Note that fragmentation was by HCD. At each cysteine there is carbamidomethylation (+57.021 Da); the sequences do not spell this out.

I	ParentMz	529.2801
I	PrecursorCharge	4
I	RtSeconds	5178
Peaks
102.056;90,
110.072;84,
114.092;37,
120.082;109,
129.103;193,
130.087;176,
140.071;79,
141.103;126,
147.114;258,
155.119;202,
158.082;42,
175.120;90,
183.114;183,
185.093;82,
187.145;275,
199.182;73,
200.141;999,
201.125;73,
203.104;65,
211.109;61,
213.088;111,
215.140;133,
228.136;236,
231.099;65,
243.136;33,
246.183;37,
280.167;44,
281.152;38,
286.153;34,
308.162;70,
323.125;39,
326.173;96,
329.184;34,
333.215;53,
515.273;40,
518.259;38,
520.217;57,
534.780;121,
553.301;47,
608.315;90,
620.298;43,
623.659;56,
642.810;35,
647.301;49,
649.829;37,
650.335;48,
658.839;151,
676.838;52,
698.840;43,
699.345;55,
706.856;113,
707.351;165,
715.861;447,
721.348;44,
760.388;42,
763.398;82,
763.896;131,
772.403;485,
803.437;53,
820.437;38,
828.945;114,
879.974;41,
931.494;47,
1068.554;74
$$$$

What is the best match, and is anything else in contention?
- NIETIINTFHQYSVKLGH 90%

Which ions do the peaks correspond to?
803.437  y7
931.494  y8
1068.554  y9
534.780  y9++
608.315  y10++
658.839  y11++
715.861  y12++
772.403  y13++
515.273  y13+++
828.945  y14++
228.136  b2
649.829  y11-H2O++
706.856  y12-H2O++
707.351  y12-NH3++
763.398  y13-H2O++
763.896  y13-NH3++
820.437  y14-NH3++
211.109  b2-NH3
553.301  b5-H2O
200.141  a2
329.184  a3
187.145  internal-TI-CO
203.104  internal-ET-CO
213.088  internal-ET-H2O
215.140  internal-TI
231.099  internal-ET
243.136  internal-IE
102.056  imm E
110.072  imm H
120.082  imm F
650.335  y11-H2O++ iso1

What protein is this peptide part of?
Protein S100-A9 (S100A9, P06702), residues 11 to 28.

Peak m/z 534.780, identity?
At m/z 534.780 the ion is y9++, which denotes the last 9 residues (HQYSVKLGH), charge 2+.